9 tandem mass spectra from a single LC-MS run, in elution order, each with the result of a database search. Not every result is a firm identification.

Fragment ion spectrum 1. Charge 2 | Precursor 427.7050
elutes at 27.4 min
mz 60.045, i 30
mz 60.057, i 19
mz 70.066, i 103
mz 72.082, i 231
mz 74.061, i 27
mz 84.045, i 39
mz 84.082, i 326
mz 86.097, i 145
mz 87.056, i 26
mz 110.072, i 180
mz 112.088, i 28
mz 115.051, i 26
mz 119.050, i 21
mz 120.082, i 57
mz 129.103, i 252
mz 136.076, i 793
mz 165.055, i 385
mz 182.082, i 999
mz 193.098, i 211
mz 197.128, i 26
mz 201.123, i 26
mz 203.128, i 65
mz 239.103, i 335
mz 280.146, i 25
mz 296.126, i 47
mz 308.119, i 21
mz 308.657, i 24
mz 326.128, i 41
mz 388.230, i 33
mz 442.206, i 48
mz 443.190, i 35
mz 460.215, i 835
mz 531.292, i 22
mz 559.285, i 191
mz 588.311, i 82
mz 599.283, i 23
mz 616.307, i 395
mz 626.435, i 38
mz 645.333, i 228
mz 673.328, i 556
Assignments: y1 +Y = 182.082, y2 +G = 239.103, y3 +G = 296.126, b4 = 460.215, b5 +V = 559.285, b5++ = 280.146, b6 +G = 616.307, b6++ = 308.657, b7 +G = 673.328, b4-H2O = 442.206, b4-NH3 = 443.190, b6-NH3 = 599.283, a5 = 531.292, a6 = 588.311, a7 = 645.333, GG-CO internal = 87.056, GG internal = 115.051, Imm-S = 60.045, Imm-V = 72.082, Imm-T = 74.061, Imm-R-NH3 = 112.088, Imm-Y = 136.076
Plausible peptides:
  RTSDVGGY [99%]
Formula: C35H55N11O14
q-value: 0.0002
Protein: Microtubule-associated protein 1B (MAP1B, P46821)
Protein positions: 1897-1904
Measured neutral mass: 853.395 Da

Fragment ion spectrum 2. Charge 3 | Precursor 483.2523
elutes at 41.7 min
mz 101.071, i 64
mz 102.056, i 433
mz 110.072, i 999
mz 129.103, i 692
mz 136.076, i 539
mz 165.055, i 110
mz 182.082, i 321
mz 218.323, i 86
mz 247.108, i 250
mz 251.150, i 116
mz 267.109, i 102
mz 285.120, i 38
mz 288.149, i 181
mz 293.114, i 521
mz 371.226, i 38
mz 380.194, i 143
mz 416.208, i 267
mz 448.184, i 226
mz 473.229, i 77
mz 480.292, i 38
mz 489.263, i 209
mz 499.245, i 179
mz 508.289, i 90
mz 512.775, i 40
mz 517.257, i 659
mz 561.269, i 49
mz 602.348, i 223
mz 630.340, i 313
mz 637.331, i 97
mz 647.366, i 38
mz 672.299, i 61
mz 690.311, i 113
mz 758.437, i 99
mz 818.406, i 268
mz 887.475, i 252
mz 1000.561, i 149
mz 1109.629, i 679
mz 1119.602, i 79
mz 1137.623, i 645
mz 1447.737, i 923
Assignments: y1 +Y = 182.082, y3 +HE = 448.184, y4 +I = 561.269, y5 +E = 690.311, y6 +K = 818.406, b2 +RM = 288.149, b3 +Q = 416.208, b4 +T = 517.257, b5 +I = 630.340, b6 +K = 758.437, b7 +E = 887.475, b8 +I = 1000.561, b9 +H = 1137.623, y2-H2O = 293.114, y5-H2O = 672.299, b4-H2O = 499.245, b9-H2O = 1119.602, a4 = 489.263, a5 = 602.348, a9 = 1109.629, p = 1447.737, IH internal = 251.150, HE internal = 267.109, EIH internal = 380.194, KEIH internal = 508.289, Imm-Q = 101.071, Imm-E = 102.056, Imm-H = 110.072, Imm-Y = 136.076
Plausible peptides:
  RMQTIKEIHEY [99%]
Formula: C63H102N18O19S
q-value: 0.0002
Protein: Ubiquitin carboxyl-terminal hydrolase 32 (USP32, Q8NFA0)
Protein positions: 644-654
Measured neutral mass: 1446.735 Da

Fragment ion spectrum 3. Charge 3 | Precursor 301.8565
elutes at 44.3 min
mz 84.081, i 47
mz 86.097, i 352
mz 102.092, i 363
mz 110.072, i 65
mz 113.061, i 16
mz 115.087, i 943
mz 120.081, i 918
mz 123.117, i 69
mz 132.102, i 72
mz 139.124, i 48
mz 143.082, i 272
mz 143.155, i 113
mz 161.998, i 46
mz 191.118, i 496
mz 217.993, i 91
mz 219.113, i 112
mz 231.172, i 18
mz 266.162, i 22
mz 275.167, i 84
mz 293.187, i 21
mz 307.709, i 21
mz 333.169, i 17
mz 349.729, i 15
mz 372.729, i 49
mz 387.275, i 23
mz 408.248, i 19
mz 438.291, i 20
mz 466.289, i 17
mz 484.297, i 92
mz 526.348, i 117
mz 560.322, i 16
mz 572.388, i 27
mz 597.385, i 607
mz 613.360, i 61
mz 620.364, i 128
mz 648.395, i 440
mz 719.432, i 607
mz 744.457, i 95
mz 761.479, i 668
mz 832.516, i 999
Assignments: y1 +L = 132.102, y2 +V = 231.172, y3 +R = 387.275, y5++ +AR = 307.709, y6 +F = 761.479, y7 +A = 832.516, b2 +AA = 143.082, y4-NH3 = 526.348, y5-NH3 = 597.385, y6-NH3 = 744.457, y6-NH3++ = 372.729, y7-NH3++ = 408.248, a2 = 115.087, AF-CO internal = 191.118, AF internal = 219.113, Imm-L/I = 86.097, Imm-F = 120.081
Plausible peptides:
  AAFARRVL [99%]
Formula: C41H70N14O9
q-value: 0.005
Protein: E3 ubiquitin-protein ligase TRIM56 (TRIM56, Q9BRZ2)
Protein positions: 306-313
Measured neutral mass: 902.548 Da

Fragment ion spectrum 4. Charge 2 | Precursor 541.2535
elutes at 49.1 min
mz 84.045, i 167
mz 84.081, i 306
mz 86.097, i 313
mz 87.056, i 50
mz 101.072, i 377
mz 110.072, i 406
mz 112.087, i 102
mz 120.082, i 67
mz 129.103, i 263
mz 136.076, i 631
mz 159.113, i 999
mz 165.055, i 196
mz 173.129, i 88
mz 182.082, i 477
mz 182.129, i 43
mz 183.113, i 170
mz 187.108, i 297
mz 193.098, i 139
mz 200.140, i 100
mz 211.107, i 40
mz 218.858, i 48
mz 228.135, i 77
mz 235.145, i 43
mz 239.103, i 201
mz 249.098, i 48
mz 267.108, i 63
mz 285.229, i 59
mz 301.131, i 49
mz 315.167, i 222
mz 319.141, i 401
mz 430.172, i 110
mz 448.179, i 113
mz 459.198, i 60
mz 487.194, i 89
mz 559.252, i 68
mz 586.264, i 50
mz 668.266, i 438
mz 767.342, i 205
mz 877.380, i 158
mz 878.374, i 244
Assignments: y1 +Y = 182.082, y2 +H = 319.141, y3 +E = 448.179, y5 +GY = 668.266, y6 +V = 767.342, b2 +SV = 187.108, b3 +Q = 315.167, y2-H2O = 301.131, y3-H2O = 430.172, y7-H2O = 877.380, y7-NH3 = 878.374, a2 = 159.113, VQ-CO internal = 200.140, VQ internal = 228.135, EH-H2O internal = 249.098, EH internal = 267.108, GYEH internal = 487.194, Imm-E-H2O = 84.045, Imm-Q = 101.072, Imm-H = 110.072, Imm-Y = 136.076
Plausible peptides:
  SVQVGYEHY [99%]
Formula: C49H68N12O16
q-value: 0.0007
Protein: Transmembrane protein 187 (TMEM187, Q14656)
Protein positions: 32-40
Measured neutral mass: 1080.492 Da

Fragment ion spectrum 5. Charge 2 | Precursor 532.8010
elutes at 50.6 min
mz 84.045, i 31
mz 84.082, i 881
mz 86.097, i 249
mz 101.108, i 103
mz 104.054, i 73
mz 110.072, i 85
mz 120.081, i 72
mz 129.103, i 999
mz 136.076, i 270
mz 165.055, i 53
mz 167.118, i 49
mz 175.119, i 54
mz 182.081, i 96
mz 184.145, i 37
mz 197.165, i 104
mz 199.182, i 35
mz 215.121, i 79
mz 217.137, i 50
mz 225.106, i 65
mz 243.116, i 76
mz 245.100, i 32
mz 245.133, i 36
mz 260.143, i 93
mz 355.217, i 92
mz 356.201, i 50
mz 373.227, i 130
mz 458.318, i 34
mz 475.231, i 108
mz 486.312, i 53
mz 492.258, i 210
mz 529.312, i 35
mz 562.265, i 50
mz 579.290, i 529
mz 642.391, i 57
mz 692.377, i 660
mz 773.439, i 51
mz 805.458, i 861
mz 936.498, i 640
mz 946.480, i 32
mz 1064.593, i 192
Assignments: y1 +Y = 182.081, y4 +PGR = 492.258, y5 +S = 579.290, y6 +I = 692.377, y7 +I = 805.458, y8 +M = 936.498, b2 +KM = 260.143, b3 +I = 373.227, b4 +I = 486.312, y4-NH3 = 475.231, y5-NH3 = 562.265, b2-NH3 = 243.116, b3-H2O = 355.217, b3-NH3 = 356.201, a1 = 101.108, a4 = 458.318, p = 1064.593, MI-CO internal = 217.137, MI internal = 245.133, Imm-K-NH3 = 84.082, Imm-L/I = 86.097, Imm-M = 104.054, Imm-Y = 136.076
Plausible peptides:
  KMIISPGRY [99%]
Formula: C48H81N13O12S
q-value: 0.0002
Protein: Protein mono-ADP-ribosyltransferase PARP14 (PARP14, Q460N5)
Protein positions: 470-478
Measured neutral mass: 1063.587 Da

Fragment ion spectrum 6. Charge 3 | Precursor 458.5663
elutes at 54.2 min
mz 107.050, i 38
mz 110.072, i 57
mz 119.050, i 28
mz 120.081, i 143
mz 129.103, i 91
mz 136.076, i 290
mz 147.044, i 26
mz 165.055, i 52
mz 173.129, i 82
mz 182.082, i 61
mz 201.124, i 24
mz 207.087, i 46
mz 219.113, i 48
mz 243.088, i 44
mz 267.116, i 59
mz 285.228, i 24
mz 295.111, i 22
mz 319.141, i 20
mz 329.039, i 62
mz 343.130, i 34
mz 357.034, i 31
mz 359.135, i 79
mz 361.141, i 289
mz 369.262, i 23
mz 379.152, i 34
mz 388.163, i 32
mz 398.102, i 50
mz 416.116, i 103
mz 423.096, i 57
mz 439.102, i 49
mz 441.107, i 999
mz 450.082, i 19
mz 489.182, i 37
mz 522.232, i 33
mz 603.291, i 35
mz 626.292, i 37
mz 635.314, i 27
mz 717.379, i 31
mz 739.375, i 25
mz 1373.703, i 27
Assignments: y1 +Y = 182.082, y6 = 626.292, y7 +L = 739.375, b4 = 522.232, b5 +L = 635.314, Imm-Y = 136.076
Plausible peptides:
  RYDSLLGRSGSY [90%]
Formula: C59H92N18O20
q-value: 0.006
Protein: Protein phosphatase 1 regulatory subunit 12A (PPP1R12A, O14974)
Protein positions: 900-911
Measured neutral mass: 1372.677 Da

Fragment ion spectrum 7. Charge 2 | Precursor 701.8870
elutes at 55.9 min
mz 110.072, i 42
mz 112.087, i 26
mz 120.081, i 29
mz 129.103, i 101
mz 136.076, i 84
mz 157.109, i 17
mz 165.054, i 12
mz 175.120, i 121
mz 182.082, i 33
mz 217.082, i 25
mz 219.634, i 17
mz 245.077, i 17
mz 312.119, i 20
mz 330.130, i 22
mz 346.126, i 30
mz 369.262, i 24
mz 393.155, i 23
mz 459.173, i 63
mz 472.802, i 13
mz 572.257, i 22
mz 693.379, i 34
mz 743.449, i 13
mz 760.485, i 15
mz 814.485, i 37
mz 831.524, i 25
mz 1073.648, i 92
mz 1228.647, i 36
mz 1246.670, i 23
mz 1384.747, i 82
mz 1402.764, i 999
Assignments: y1 +R = 175.120, y6 = 760.485, y7 +A = 831.524, y8++ +L = 472.802, y9 +E = 1073.648, b3 +(ac)-ATD = 330.130, b4 +E = 459.173, b5 +L = 572.257, b11 = 1228.647, y1-H2O = 157.109, y6-NH3 = 743.449, y7-NH3 = 814.485, b3-H2O = 312.119, p-NH3++ = 693.379, p = 1402.764, TDE internal = 346.126, Imm-R-NH3 = 112.087
Plausible peptides:
  (ac)-ATDELATKLSRR [90%]
Formula: C58H103N19O21
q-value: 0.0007
Protein: EF-hand domain-containing protein D2 (EFHD2, Q96C19)
Protein positions: 2-13
Measured neutral mass: 1401.759 Da

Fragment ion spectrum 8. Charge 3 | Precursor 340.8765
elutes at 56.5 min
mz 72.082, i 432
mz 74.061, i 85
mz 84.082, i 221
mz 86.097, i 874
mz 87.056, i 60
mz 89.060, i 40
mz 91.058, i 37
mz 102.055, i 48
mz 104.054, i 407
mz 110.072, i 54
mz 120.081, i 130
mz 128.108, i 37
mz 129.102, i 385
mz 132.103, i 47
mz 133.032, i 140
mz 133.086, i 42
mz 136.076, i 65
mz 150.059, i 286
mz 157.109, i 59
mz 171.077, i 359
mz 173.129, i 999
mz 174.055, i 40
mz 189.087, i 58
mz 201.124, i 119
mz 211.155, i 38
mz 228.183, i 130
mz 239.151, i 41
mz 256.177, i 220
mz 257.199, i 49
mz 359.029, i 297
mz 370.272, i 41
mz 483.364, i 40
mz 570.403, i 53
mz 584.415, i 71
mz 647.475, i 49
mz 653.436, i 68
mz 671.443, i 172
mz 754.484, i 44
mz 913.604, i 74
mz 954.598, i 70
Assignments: y1 +M = 150.059, b2 +SI = 201.124, b5 +KKL = 570.403, a2 = 173.129, TS-H2O internal = 171.077, TS internal = 189.087, KK internal = 257.199, IKKL internal = 483.364, Imm-T = 74.061, Imm-K-NH3 = 84.082, Imm-L/I = 86.097, Imm-M = 104.054
Plausible peptides:
  SIKKLITSM [75%]
  SIKKLTISM [5%]
The order of two neighbouring residues is in doubt.
Measured neutral mass: 1019.608 Da

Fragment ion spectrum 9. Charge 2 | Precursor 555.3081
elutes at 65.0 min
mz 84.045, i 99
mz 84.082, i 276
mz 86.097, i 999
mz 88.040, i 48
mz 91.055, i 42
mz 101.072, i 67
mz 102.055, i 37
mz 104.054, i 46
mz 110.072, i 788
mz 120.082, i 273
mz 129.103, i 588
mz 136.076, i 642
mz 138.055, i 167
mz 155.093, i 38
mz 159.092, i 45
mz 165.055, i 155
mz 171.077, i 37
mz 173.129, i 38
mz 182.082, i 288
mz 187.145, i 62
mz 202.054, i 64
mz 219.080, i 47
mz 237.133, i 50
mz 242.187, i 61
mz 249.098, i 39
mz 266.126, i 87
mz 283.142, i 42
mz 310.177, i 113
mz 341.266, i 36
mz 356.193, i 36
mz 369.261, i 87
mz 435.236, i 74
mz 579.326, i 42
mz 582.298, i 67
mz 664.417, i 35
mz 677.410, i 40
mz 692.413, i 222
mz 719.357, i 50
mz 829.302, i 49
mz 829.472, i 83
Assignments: y1 +Y = 182.082, y2 +K = 310.177, b2 +AM(ox) = 219.080, b3-CH4SO = 283.142, QNI internal = 356.193, Imm-Q-NH3 = 84.045, Imm-K-NH3 = 84.082, Imm-L/I = 86.097, Imm-Q = 101.072, Imm-M = 104.054, Imm-Y = 136.076
Plausible peptides:
  AM(ox)QNIILKY [55%]
  HQITVLHVY [5%]
More than one peptide fits the precursor and some of the fragments.
Measured neutral mass: 1108.602 Da

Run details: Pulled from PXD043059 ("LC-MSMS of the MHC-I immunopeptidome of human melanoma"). Source organism: Homo sapiens. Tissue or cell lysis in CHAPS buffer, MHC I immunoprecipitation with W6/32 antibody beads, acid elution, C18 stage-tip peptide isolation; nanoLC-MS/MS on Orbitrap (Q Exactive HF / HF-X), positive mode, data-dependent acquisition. Sample conditions: extract: MHC class I immunoprecipitated peptides. Take into account that no protease digestion was applied to these peptides.